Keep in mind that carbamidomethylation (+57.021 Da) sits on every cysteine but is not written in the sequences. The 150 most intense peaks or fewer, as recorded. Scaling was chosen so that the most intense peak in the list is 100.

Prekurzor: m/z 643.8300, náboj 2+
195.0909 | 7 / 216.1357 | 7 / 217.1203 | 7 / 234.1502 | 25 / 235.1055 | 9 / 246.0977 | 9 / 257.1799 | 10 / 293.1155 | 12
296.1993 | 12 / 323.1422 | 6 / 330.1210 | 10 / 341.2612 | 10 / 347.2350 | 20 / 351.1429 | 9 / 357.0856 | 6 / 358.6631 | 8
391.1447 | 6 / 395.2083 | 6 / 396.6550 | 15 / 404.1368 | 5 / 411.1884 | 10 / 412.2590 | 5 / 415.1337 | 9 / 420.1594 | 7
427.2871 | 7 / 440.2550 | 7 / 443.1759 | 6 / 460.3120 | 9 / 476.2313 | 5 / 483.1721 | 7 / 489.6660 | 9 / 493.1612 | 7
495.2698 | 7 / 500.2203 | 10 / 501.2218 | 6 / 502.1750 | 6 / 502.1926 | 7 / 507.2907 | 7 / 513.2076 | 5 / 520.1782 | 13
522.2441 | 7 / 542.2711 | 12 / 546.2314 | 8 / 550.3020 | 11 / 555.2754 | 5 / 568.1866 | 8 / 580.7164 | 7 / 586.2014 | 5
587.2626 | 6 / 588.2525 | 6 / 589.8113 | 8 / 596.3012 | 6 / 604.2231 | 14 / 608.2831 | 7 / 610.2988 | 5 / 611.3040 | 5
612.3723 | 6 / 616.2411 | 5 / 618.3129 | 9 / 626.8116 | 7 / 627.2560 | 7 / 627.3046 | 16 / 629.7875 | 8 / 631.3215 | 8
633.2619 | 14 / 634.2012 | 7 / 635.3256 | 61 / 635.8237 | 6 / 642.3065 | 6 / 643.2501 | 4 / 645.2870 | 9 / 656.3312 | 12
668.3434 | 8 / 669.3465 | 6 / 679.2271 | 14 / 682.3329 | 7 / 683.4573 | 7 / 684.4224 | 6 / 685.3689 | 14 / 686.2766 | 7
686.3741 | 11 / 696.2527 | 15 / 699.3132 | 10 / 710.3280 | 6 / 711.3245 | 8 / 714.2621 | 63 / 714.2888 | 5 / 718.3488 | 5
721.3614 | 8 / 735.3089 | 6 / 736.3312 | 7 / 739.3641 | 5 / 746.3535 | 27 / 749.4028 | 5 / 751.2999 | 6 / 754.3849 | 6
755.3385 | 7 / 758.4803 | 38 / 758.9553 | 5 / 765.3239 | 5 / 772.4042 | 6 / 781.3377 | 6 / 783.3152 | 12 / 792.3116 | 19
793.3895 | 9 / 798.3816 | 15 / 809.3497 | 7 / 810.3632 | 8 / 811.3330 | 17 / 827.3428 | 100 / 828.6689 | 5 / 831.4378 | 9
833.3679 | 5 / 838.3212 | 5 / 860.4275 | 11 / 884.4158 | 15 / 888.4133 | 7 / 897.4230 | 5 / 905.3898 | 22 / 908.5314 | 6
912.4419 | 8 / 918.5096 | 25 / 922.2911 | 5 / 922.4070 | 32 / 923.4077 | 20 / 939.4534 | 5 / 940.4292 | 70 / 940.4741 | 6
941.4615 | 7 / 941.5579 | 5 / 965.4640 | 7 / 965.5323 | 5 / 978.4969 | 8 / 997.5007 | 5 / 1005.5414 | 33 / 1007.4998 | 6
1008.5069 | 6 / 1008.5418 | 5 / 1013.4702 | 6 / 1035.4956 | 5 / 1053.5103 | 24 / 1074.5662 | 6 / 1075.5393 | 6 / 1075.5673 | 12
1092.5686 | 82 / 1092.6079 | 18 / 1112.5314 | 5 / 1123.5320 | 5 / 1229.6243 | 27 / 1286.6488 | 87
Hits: {"GHSSCGQLLISK": 0.99}
Modifications: only the fixed ones | Theoretical neutral mass: 1285.6449 Da | Error: +0.4 ppm | Cleavages seen: 10 of 11 | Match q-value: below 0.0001 | Protein match: Vitamin K-dependent protein C (proca, A0A8D0DA36) | Location: 170-181
Peak annotations:
195.0909,b2+
216.1357,y2-H2O+
217.1203,y2-NH3+
347.2350,y3+
351.1429,b4-H2O+
460.3120,y4+
568.1866,b6-H2O+
586.2014,b6+
635.3256,parent-NH3++
635.8237,parent-NH3++ isotope
683.4573,y6-H2O+
684.4224,y6-NH3+
696.2527,b7-H2O+
714.2621,b7+
758.4803,y7+
809.3497,b8-H2O+
827.3428,b8+
918.5096,y8+
922.4070,b9-H2O+
923.4077,b9-H2O+ isotope
940.4292,b9+
1005.5414,y9+
1035.4956,b10-H2O+
1053.5103,b10+
1074.5662,y10-H2O+
1075.5393,y10-NH3+
1092.5686,y10+
1123.5320,b11-NH3+
1229.6243,y11+
1286.6488,parent+

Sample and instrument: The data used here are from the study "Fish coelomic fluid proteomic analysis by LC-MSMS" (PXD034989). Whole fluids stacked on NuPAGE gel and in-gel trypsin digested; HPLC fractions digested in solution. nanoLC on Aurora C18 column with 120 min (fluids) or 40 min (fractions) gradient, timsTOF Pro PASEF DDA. For digestion, trypsin was used. Spectrometer: timsTOF Pro.